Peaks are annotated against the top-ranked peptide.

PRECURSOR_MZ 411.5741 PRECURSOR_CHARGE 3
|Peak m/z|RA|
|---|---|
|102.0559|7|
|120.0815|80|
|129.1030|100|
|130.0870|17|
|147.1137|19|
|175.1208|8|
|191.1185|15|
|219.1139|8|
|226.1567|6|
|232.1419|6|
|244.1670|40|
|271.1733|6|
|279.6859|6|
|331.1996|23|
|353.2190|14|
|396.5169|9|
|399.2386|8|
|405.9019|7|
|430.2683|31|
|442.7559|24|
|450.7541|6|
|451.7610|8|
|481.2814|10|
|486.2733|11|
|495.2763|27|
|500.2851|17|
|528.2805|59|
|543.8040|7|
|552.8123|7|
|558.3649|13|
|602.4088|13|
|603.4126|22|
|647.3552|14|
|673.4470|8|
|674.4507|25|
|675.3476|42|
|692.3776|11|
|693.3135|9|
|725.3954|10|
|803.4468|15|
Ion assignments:
- y1, 147.1137
- y2, 244.1670
- y3, 331.1996
- y4, 430.2683
- y5, 558.3649
- y5(2+), 279.6859
- y6(2+), 353.2190
- b3, 399.2386
- b4, 528.2805
- b5, 675.3476
- b6, 803.4468
- b7(2+), 451.7610
- b8(2+), 495.2763
- b9(2+), 543.8040
- y1-H2O, 129.1030
- y1-NH3, 130.0870
- y2-H2O, 226.1567
- y5-NH3(2+), 271.1733
- b3-H2O(2+), 191.1185
- b7-H2O(2+), 442.7559
- b8-H2O(2+), 486.2733
- a4, 500.2851
- a5, 647.3552
- p-NH3(3+), 405.9019
- imm(E), 102.0559
- imm(F), 120.0815
Assignment: LREEFKVSPK
Posterior probability: 0.99
Close rivals: none found
Molecular formula: C56H93N15O16; Error: +6.5 ppm; Share of listed intensity explained: 80%; Cleavages seen: 7 of 9; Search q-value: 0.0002; Measured neutral mass: 1231.700 Da

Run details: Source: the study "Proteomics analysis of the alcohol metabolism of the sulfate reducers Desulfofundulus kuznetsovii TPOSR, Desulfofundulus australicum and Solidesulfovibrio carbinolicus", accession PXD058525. The peptides result from digestion with trypsin. The measurements used Orbitrap Exploris 480 as the mass spectrometer and HCD for fragmentation.